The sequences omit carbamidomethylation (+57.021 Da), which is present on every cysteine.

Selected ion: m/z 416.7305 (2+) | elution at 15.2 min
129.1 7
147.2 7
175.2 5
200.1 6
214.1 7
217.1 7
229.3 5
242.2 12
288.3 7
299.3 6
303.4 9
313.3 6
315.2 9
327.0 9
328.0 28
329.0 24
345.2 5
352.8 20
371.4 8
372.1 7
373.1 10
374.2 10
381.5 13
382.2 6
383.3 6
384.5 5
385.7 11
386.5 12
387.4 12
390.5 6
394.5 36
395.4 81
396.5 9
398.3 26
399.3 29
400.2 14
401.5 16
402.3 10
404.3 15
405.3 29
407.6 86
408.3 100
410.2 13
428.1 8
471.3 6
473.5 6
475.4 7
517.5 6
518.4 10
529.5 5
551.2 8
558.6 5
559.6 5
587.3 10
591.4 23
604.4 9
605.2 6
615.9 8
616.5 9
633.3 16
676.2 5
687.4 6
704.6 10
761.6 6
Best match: AGADLSK[Carbamyl]K [probable]
Calculated mass: 831.4450 Da | Backbone bonds with an ion: 6 of 7 | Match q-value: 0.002 | Taxon: Bacillus subtilis | Neutral mass: 831.446 Da | Order not fixed by the main ion series: S6-K7
Fragment ions:
129.1 7 ?
147.2 7 y1
175.2 5 ?
200.1 6 b3
214.1 7 ?
217.1 7 ?
229.3 5 ?
242.2 12 ?
288.3 7 ?
299.3 6 ?
303.4 9 ?
313.3 6 ?
315.2 9 b4
327.0 9 ?
328.0 28 ?
329.0 24 ?
345.2 5 ?
352.8 20 y6++
371.4 8 ?
372.1 7 ?
373.1 10 ?
374.2 10 ?
381.5 13 y7++
382.2 6 ?
383.3 6 ?
384.5 5 ?
385.7 11 ?
386.5 12 ?
387.4 12 ?
390.5 6 ?
394.5 36 ?
395.4 81 ?
396.5 9 ?
398.3 26 ?
399.3 29 ?
400.2 14 ?
401.5 16 ?
402.3 10 ?
404.3 15 ?
405.3 29 y3
407.6 86 prec-H2O++
408.3 100 ?
410.2 13 b5-H2O
428.1 8 b5
471.3 6 ?
473.5 6 ?
475.4 7 ?
517.5 6 ?
518.4 10 y4
529.5 5 ?
551.2 8 ?
558.6 5 ?
559.6 5 ?
587.3 10 ?
591.4 23 ?
604.4 9 ?
605.2 6 ?
615.9 8 ?
616.5 9 ?
633.3 16 y5
676.2 5 ?
687.4 6 y6-NH3
704.6 10 y6
761.6 6 y7

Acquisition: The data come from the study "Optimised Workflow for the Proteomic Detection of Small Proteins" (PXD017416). The specimen is from Bacillus subtilis subsp. subtilis str. 168. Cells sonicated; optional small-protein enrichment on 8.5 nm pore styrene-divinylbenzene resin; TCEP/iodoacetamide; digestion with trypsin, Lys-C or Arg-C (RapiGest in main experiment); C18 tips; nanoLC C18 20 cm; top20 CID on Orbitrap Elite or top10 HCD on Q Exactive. Conditions of this sample: strain: 168 trp+; material: cells; extract: Lys-C digest; method: LTQ Orbitrap Elite, CID. Proteins were cut into peptides with trypsin. The peptide ions were fragmented by CID. Fragment tolerance: 0.5 m/z.